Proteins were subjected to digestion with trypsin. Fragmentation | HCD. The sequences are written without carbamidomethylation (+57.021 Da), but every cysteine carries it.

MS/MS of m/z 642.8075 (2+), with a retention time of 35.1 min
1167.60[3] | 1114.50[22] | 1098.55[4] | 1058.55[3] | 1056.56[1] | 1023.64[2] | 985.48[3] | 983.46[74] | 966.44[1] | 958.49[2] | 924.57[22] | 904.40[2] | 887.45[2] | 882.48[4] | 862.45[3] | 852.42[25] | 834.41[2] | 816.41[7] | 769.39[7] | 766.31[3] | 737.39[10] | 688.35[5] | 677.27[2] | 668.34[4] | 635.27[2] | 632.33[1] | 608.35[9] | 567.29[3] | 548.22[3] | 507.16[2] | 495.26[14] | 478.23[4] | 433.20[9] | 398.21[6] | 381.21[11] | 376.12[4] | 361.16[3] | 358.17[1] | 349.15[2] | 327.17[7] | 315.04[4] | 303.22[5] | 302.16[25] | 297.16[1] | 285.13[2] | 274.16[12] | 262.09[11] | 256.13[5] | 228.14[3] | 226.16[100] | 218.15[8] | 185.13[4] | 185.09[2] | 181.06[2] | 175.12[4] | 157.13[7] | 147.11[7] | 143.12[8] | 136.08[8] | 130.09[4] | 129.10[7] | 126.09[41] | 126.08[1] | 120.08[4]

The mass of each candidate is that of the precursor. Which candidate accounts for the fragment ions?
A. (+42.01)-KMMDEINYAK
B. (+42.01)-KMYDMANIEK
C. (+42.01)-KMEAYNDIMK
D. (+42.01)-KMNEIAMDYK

A = (+42.01)-KMMDEINYAK.

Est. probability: 95%
Annotation: 147.11 = y1; 218.15 = y2; 381.21 = y3; 495.26 = y4; 608.35 = y5; 737.39 = y6; 852.42 = y7; 983.46 = y8; 1114.50 = y9; 302.16 = b2; 433.20 = b3; 548.22 = b4; 677.27 = b5; 904.40 = b7; 129.10 = y1-H2O; 130.09 = y1-NH3; 478.23 = y4-NH3; 834.41 = y7-H2O; 285.13 = b2-NH3; 143.12 = a1; 274.16 = a2; 228.14 = int. IN; 349.15 = int. NYA; 358.17 = int. DEI; 376.12 = int. MDE; 507.16 = int. MMDE; 136.08 = immonium Y